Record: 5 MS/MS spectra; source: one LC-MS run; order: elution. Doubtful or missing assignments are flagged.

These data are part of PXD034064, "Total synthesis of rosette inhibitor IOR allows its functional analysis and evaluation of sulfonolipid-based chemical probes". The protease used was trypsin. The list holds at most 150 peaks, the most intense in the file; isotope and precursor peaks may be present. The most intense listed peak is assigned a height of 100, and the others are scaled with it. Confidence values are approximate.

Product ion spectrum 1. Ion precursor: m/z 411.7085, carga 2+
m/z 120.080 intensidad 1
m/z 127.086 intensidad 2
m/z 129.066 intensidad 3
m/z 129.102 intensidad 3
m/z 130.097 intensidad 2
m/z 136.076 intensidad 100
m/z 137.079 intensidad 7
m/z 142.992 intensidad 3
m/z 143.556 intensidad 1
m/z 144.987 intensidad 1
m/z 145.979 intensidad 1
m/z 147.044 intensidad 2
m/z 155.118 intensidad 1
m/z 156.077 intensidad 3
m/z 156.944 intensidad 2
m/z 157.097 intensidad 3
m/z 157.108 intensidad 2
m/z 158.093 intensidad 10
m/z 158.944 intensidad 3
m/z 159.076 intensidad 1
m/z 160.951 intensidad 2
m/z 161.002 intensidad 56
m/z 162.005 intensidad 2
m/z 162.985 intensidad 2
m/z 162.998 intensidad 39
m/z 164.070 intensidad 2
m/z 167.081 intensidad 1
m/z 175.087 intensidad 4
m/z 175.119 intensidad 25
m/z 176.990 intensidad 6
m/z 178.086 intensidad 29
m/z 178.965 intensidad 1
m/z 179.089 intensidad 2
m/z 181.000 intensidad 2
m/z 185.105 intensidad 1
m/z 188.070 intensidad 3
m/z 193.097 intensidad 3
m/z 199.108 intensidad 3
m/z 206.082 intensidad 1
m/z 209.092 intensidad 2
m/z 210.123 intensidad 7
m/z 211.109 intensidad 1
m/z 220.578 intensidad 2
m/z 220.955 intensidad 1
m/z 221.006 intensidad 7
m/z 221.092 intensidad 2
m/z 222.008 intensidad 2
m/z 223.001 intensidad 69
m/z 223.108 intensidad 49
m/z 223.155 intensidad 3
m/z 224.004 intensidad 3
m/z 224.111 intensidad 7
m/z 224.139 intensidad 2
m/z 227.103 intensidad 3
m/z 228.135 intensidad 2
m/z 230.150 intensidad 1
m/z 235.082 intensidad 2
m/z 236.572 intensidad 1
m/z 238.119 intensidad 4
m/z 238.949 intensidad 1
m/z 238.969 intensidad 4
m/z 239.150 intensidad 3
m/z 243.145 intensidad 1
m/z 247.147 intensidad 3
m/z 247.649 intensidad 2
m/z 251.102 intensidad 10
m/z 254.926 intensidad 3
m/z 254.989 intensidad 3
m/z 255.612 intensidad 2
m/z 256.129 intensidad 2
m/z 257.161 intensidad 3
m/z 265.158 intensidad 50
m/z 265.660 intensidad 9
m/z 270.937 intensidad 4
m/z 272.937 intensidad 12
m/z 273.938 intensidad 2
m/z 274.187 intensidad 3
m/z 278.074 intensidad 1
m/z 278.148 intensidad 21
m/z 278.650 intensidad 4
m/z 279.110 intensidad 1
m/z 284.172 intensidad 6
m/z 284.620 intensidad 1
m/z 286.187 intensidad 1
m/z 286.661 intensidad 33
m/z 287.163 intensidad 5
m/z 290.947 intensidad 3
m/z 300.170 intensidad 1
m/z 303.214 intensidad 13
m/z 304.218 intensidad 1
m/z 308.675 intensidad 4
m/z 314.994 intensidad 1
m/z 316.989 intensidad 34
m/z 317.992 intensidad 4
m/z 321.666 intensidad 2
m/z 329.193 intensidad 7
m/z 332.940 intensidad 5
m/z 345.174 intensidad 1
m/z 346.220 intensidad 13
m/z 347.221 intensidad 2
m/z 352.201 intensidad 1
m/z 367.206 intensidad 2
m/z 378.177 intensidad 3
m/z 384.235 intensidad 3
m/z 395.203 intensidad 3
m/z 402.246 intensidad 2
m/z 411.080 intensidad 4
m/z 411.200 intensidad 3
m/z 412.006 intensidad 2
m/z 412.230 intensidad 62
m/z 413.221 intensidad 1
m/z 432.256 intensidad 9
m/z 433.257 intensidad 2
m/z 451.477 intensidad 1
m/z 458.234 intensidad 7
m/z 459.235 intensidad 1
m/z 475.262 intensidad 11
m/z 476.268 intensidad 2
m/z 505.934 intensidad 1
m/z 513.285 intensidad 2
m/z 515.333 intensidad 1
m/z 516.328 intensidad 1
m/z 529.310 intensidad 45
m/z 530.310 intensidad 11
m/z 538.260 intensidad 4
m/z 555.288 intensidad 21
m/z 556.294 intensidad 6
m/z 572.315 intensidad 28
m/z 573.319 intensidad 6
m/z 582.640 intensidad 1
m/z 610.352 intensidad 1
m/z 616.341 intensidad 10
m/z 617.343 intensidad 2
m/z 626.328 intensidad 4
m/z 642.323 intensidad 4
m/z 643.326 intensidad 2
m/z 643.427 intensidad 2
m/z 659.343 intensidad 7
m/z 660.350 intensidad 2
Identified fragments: 175.119 = y1 +R, 475.262 = y4 +QAT, 572.315 = y5 +P, 286.661 = y5++, 659.343 = y6 +S, 251.102 = b2 +YS, 157.108 = y1-H2O, 158.093 = y1-NH3, 329.193 = y3-H2O, 458.234 = y4-NH3, 555.288 = y5-NH3, 278.148 = y5-NH3++, 642.323 = y6-NH3, 321.666 = y6-NH3++, 223.108 = a2, 136.076 = immonium Y, 137.079 = immonium Y iso1, 224.111 = a2 iso1, 278.650 = y5-NH3++ iso1, 287.163 = y5++ iso1, 459.235 = y4-NH3 iso1, 476.268 = y4 iso1, 556.294 = y5-NH3 iso1, 573.319 = y5 iso1, 643.326 = y6-NH3 iso1, 660.350 = y6 iso1
Plausible peptides: {"YSPQATR": "about even, 50%"}
Measured neutral mass: 821.402 Da

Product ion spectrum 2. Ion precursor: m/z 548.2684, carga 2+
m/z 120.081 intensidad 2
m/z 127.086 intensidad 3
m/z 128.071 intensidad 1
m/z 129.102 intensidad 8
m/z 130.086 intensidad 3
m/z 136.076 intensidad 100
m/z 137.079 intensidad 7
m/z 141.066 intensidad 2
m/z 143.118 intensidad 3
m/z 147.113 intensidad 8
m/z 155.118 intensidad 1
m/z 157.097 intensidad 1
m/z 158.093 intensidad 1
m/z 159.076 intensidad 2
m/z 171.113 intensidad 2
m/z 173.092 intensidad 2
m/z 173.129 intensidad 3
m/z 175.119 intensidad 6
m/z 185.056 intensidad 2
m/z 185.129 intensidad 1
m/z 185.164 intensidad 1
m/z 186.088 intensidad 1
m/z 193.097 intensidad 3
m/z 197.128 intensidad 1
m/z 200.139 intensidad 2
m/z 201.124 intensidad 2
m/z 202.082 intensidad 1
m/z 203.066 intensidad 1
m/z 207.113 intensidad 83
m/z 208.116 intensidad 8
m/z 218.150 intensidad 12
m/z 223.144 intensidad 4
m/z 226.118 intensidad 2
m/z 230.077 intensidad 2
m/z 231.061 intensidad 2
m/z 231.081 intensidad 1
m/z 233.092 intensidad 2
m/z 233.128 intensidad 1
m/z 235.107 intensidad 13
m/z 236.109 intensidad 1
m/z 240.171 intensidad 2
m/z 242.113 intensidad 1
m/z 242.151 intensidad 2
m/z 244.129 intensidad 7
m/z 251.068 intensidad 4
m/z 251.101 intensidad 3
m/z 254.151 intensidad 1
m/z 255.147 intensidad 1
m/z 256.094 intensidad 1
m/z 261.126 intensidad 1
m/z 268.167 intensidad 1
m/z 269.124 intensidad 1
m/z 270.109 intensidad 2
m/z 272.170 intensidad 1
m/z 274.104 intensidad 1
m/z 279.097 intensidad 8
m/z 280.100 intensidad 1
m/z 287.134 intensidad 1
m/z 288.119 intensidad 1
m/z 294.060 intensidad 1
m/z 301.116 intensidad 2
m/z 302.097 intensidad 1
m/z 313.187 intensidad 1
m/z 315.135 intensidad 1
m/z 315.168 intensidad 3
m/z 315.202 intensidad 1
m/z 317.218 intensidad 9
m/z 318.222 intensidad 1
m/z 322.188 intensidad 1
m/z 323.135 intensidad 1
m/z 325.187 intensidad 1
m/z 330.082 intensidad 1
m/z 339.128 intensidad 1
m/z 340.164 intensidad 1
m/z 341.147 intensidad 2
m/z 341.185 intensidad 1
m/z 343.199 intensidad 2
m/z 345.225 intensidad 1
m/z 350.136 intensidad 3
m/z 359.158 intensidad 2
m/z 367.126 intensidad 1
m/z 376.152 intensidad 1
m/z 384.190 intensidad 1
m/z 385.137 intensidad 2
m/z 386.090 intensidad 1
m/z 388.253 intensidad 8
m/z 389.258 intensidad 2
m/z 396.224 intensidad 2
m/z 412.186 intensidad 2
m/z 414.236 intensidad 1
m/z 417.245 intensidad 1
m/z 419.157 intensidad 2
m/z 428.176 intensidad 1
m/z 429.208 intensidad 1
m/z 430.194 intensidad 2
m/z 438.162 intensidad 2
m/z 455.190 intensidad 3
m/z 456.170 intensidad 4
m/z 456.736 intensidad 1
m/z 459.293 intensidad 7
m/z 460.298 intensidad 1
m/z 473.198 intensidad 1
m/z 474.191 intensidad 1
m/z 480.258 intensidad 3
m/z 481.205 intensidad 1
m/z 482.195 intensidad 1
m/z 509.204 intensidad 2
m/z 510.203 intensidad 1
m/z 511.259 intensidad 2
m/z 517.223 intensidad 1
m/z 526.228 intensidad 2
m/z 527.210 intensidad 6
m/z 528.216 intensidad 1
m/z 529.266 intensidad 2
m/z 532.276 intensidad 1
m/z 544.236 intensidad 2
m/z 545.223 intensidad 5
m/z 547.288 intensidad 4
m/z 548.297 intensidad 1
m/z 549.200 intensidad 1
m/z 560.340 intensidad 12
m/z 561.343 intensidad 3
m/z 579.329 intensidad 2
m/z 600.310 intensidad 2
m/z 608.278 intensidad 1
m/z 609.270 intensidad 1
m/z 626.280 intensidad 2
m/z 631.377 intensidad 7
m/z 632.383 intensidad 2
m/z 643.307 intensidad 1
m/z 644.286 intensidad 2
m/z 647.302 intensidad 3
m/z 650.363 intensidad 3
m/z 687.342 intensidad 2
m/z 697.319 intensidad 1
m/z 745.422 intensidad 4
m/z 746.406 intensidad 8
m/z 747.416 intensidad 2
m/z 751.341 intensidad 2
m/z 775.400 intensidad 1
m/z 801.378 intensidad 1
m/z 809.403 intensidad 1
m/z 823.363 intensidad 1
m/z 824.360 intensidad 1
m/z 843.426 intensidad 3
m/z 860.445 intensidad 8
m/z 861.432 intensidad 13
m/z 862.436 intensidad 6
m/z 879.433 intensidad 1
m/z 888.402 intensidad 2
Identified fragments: -
Plausible peptides: unknown
Measured neutral mass: 1094.522 Da

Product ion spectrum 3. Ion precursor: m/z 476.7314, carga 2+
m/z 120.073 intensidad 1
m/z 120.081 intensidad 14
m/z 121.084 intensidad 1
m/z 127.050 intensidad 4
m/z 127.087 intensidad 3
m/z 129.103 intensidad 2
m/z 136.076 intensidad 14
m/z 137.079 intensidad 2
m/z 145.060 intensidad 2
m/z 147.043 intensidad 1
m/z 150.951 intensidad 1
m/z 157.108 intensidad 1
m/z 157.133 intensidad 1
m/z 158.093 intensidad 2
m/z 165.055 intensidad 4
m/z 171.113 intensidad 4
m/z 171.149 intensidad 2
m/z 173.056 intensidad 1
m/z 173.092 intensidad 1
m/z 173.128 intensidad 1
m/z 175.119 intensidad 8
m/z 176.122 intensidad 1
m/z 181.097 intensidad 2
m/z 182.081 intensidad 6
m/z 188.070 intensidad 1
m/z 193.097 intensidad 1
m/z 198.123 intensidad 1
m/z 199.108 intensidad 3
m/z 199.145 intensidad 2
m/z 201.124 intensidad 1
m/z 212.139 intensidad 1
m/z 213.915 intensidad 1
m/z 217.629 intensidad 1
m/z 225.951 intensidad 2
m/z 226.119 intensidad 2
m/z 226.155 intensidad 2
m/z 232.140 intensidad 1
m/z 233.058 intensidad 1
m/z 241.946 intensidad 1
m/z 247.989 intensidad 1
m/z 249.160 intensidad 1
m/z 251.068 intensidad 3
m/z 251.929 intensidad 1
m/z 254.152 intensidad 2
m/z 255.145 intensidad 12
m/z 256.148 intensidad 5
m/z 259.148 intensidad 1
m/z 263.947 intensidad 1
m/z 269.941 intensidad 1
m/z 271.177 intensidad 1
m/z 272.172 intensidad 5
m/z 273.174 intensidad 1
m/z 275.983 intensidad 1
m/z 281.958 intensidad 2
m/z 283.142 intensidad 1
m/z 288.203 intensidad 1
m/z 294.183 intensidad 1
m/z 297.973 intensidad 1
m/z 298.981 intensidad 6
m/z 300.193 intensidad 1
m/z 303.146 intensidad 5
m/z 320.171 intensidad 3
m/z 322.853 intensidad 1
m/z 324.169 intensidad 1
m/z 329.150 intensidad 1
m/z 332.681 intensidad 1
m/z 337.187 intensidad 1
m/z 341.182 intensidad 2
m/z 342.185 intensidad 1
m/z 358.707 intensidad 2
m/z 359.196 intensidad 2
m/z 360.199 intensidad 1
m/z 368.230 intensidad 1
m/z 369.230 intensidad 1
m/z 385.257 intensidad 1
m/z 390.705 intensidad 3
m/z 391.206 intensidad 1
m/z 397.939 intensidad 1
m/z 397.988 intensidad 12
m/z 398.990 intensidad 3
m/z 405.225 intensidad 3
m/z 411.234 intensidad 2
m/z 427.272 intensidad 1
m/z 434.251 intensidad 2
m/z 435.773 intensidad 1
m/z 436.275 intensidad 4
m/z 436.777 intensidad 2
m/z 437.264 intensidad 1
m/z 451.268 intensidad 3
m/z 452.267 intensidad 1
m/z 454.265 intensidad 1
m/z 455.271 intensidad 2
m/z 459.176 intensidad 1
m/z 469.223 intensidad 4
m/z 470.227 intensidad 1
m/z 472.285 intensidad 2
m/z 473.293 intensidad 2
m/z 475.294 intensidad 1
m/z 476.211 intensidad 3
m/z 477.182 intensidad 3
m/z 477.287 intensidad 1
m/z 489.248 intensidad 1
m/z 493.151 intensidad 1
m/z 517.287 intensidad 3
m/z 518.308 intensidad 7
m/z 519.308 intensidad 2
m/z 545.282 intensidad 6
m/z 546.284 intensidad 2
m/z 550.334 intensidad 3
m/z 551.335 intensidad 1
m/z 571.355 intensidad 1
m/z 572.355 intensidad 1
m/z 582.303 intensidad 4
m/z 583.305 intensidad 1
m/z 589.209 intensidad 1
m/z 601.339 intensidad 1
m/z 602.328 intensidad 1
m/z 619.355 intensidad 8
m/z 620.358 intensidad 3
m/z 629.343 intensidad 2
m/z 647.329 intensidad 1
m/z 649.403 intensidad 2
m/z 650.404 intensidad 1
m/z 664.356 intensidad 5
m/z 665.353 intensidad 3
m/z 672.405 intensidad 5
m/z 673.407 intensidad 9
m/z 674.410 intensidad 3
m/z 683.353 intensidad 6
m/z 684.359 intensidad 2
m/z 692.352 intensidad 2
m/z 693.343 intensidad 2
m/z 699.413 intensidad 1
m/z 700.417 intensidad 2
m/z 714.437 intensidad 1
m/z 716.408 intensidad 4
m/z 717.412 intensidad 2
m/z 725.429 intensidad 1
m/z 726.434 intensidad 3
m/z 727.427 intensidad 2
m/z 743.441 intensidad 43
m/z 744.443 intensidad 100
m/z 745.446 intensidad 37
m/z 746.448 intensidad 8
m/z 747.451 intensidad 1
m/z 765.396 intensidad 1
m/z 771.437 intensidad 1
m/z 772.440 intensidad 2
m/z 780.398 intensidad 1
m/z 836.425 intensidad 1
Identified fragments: 175.119 = y1 +R, 469.223 = y3 +FM[Oxidation], 582.303 = y4 +L, 683.353 = y5 +T, 390.705 = y6++ +P, 173.056 = b2 +GD, 157.108 = y1-H2O, 158.093 = y1-NH3, 405.225 = y3-CH4SO, 518.308 = y4-CH4SO, 283.142 = y4-NH3++, 619.355 = y5-CH4SO, 716.408 = y6-CH4SO, 358.707 = y6-CH4SO++, 145.060 = a2, 120.081 = immonium F, 121.084 = immonium F iso1, 176.122 = y1 iso1, 391.206 = y6++ iso1, 470.227 = y3 iso1, 519.308 = y4-CH4SO iso1, 583.305 = y4 iso1, 620.358 = y5-CH4SO iso1, 684.359 = y5 iso1, 717.412 = y6-CH4SO iso1
Plausible peptides: {"GDPTLFM[Oxidation]R": "more likely than not, 75%"}
Measured neutral mass: 951.448 Da

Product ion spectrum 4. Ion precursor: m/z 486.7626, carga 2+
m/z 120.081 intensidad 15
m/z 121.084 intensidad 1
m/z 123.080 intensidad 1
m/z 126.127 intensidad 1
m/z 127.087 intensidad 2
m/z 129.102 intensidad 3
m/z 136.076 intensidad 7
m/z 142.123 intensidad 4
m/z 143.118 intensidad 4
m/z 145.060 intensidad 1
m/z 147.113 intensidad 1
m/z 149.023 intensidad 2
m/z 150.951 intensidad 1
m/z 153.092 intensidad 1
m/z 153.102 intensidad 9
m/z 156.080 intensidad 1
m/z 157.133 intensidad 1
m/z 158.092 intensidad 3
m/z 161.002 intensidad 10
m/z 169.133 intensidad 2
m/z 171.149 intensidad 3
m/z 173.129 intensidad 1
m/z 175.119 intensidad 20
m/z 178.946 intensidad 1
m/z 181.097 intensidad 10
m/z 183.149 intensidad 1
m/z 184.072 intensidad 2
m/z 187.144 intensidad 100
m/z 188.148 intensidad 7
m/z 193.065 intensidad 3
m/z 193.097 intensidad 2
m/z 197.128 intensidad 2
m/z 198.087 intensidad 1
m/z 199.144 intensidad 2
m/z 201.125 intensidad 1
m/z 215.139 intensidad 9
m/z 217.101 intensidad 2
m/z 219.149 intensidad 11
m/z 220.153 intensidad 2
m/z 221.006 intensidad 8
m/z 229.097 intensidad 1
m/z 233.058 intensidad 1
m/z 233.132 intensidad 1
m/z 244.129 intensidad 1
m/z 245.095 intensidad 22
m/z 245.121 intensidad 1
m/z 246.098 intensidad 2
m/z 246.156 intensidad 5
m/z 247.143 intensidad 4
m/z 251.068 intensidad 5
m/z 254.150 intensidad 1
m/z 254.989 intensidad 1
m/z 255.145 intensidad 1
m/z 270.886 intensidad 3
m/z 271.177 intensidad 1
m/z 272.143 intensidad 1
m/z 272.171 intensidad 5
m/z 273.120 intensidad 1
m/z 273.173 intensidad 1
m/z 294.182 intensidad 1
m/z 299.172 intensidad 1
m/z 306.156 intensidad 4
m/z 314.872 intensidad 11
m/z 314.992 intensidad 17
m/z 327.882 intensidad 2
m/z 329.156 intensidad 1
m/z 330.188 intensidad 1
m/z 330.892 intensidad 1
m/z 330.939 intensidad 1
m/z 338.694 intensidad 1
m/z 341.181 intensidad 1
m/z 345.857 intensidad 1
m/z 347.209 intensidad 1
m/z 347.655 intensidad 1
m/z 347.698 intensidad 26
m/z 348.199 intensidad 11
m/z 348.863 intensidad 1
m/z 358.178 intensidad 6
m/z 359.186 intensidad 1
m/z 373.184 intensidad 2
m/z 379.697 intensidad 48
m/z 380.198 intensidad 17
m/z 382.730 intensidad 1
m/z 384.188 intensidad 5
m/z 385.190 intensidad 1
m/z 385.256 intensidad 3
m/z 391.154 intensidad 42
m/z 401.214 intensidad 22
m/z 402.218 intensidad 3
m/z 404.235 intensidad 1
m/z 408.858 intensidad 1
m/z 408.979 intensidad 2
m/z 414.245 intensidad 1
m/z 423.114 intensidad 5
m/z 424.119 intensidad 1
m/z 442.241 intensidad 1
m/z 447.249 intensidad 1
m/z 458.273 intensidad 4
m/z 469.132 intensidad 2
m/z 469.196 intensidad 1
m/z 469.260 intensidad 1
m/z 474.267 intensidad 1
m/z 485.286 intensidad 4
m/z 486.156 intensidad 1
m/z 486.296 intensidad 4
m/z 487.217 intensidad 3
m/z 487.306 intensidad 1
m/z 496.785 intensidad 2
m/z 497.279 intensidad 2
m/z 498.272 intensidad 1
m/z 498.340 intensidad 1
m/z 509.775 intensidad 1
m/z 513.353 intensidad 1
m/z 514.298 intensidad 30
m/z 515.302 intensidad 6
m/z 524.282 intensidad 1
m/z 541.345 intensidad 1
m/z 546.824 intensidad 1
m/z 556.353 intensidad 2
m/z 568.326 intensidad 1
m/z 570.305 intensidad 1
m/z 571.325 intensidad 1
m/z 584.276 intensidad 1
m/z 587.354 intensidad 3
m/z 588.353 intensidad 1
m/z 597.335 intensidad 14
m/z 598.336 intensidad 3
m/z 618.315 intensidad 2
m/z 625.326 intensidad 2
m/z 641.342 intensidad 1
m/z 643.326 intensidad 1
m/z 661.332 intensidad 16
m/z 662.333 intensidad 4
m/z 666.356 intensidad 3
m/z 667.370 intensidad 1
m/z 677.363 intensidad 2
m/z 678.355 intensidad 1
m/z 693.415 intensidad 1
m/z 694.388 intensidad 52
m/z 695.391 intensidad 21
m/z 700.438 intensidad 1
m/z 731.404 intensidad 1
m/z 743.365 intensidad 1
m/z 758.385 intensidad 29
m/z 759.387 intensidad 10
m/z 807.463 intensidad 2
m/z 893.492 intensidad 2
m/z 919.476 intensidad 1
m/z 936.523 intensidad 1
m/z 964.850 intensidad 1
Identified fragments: 175.119 = y1 +R, 401.214 = y3 +PE, 514.298 = y4 +L, 661.332 = y5 +M[Oxidation], 758.385 = y6 +P, 379.697 = y6++, 215.139 = b2 +TI, 158.092 = y1-NH3, 384.188 = y3-NH3, 597.335 = y5-CH4SO, 643.326 = y5-H2O, 694.388 = y6-CH4SO, 347.698 = y6-CH4SO++, 197.128 = b2-H2O, 294.182 = b3-H2O, 187.144 = a2, 217.101 = int. PM[Oxidation]-CO, 245.095 = int. PM[Oxidation], 358.178 = int. IPM[Oxidation], 584.276 = int. PM[Oxidation]LPE, 188.148 = a2 iso1, 246.098 = int. PM[Oxidation] iso1, 348.199 = y6-CH4SO++ iso1, 380.198 = y6++ iso1, 385.190 = y3-NH3 iso1, 402.218 = y3 iso1, 515.302 = y4 iso1, 598.336 = y5-CH4SO iso1, 662.333 = y5 iso1, 695.391 = y6-CH4SO iso1, 759.387 = y6 iso1
Plausible peptides: {"TIPM[Oxidation]LPER": "more likely than not, 80%"}
Measured neutral mass: 971.511 Da

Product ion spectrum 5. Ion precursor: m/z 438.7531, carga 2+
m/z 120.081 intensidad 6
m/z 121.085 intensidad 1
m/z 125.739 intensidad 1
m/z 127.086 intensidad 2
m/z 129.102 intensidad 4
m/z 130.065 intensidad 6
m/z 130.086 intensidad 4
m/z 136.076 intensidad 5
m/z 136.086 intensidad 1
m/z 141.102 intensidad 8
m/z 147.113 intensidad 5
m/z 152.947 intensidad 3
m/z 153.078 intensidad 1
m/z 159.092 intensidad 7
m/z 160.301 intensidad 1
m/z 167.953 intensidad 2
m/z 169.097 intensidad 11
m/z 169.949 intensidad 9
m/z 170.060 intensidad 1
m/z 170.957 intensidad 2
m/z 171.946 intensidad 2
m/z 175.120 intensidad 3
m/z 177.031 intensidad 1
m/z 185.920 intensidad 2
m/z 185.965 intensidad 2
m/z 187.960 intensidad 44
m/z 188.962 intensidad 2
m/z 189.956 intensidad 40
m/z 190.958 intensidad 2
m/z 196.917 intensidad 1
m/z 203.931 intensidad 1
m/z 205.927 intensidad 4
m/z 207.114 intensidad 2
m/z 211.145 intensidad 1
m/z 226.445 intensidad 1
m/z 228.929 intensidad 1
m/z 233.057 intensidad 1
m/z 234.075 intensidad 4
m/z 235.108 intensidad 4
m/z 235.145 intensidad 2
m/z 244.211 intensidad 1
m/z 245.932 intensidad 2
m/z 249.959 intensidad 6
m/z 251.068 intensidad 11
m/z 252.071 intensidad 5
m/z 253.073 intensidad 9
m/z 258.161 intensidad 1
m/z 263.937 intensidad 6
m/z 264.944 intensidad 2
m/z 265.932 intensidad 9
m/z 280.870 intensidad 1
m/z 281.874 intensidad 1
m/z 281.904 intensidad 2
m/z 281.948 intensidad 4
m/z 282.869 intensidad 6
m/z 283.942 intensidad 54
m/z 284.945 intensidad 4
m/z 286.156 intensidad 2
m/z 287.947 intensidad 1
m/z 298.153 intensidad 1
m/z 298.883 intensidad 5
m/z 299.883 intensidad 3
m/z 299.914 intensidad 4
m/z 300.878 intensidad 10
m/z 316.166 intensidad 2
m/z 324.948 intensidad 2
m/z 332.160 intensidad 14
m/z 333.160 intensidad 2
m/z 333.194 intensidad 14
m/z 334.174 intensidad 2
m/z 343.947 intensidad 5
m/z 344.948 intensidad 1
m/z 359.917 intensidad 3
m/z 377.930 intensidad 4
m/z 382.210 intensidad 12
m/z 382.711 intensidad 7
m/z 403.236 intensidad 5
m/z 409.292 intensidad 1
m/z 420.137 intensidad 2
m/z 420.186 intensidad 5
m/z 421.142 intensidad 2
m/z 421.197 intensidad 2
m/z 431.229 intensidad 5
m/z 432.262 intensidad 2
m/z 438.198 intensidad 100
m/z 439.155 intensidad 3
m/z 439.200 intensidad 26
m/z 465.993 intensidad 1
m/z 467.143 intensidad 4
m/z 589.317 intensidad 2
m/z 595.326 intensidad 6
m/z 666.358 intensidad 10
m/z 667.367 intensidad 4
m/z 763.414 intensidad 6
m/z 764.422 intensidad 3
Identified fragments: 147.113 = y1 +K, 333.194 = y2 +W, 432.262 = y3 +V, 595.326 = y4 +Y, 666.358 = y5 +A, 763.414 = y6 +P, 382.210 = y6++, 211.145 = b2 +IP, 129.102 = y1-H2O, 130.086 = y1-NH3, 316.166 = y2-NH3, 136.076 = immonium Y, 159.092 = immonium W, 382.711 = y6++ iso1, 667.367 = y5 iso1, 764.422 = y6 iso1
Plausible peptides: {"IPAYVWK": "highly likely, 95%"}
Chemical formula: C45H65N9O9
Mass error: +1.3 ppm
Explained intensity: 15%
Measured neutral mass: 875.492 Da
Residues whose order the peaks leave open: none